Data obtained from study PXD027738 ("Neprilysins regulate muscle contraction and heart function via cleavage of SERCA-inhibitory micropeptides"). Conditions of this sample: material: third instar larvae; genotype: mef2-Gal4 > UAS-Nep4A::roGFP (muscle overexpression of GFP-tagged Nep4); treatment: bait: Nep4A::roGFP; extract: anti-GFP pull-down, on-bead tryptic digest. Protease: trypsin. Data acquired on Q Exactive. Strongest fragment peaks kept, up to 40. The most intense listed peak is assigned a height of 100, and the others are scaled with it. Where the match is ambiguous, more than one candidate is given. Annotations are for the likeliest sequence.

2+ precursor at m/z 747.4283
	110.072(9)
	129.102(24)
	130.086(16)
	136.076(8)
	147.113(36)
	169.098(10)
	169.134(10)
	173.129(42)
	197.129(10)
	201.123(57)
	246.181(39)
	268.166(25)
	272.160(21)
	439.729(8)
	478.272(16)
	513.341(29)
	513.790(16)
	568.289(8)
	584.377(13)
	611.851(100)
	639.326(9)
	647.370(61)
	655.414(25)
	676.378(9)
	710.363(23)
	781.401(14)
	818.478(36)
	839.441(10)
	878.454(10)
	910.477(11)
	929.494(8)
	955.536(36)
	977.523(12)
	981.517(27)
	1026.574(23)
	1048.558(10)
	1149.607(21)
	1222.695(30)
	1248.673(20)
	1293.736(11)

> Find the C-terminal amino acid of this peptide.
Lysine, K.

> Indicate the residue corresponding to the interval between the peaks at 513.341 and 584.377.
That is a gap of 71.036, so it matches alanine (A) (residue mass 71.037).

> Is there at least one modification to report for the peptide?
The answer is no.

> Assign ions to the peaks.
mz,ion
611.851,y12++
647.370,y13++
201.123,b2+
173.129,a2+
246.181,y2+
955.536,y9+
147.113,y1+
818.478,y8+
1222.695,y12+
513.341,y5+
981.517,b10+
268.166,int(VAP)
655.414,y7+
129.102,y1-H2O+
1026.574,y10+
272.160,b3+
1149.607,b12+
1248.673,b13+
478.272,y9++
130.086,y1-NH3+
513.790,y10++
584.377,y6+
1293.736,y13+
910.477,b9+
839.441,b8+
197.129,int(PV)
169.134,int(PV-CO)
169.098,int(AP)
639.326,int(PVAHYA)
676.378,b7+
110.072,immonium H
136.076,immonium Y
568.289,int(PVAHY)

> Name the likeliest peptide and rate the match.
1. TVAPVAHYAAPAVVK, 99%

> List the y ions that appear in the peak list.
y1, y2, y5, y6, y7, y8, y9, y10, y12 and y13.

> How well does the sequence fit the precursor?
With a calculated m/z of 747.4274, the error comes to +1.2 ppm.